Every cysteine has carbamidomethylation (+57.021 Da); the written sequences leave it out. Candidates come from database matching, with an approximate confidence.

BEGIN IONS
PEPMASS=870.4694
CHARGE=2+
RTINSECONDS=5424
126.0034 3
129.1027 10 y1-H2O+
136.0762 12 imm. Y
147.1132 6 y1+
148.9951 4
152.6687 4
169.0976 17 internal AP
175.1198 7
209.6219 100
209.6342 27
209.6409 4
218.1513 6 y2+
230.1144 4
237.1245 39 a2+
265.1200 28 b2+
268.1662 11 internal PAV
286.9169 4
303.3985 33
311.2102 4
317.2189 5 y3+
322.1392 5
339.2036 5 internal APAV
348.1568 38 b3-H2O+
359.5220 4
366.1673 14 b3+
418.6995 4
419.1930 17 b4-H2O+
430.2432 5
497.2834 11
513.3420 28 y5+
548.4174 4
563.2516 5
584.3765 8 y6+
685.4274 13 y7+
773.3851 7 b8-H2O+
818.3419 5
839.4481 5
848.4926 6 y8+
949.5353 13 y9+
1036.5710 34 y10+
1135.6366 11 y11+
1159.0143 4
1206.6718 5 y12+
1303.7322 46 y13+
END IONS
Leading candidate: TYTAPAVSTYTAPVVAK
Posterior probability: 0.99
Lower-ranked matches: none in contention
Calculated mass: 1738.9142 Da
Mass error: +5.8 ppm
Matched intensity: 61%
Bond coverage: 14 of 16
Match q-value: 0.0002
Order taken from the database: T1-Y2, P13-V14

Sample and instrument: Organism: Drosophila melanogaster. Enzymatic digestion was performed using trypsin. These are HCD spectra.